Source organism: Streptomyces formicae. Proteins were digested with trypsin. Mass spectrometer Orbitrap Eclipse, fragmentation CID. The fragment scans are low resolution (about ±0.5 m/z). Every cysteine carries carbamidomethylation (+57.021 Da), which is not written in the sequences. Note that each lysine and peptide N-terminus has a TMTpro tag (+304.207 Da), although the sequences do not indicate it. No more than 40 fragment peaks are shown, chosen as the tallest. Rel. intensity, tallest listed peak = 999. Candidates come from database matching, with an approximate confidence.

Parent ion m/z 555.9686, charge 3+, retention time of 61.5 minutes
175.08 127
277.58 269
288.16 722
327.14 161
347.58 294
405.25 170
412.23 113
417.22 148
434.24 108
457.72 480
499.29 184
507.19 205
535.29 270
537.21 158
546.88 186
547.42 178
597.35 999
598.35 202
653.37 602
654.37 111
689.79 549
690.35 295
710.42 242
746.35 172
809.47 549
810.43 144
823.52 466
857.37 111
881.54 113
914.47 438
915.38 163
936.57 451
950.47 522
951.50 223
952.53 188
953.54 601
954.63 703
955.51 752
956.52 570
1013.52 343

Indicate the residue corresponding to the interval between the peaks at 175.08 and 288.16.
A residue mass of 113.08, that of leucine or isoleucine (L/I), matches the observed gap of 113.08.

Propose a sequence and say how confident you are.
- EYPYGVVHEIR [99%]

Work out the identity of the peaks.
y1 at 175.08, y4^2 at 277.58, y2 at 288.16, y5^2 at 327.14, y7^2 at 405.25, y3 at 417.22, b1 at 434.24, b5^2 at 457.72, b6^2 at 507.19, y9^2 at 535.29, y4-NH3 at 537.21, b2 at 597.35, b2 13C at 598.35, y5 at 653.37, y5 13C at 654.37, b9^2 at 689.79, b10^2 at 746.35, y7 at 809.47, y7 13C at 810.43, b4 at 857.37, b5 at 914.47, b5 13C at 915.38, b6 at 1013.52

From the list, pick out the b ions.
b1, b2, b4, b5, b6, b9 and b10.

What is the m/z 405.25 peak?
m/z 405.25 corresponds to y7^2, i.e. the last 7 residues (GVVHEIR), charge 2+.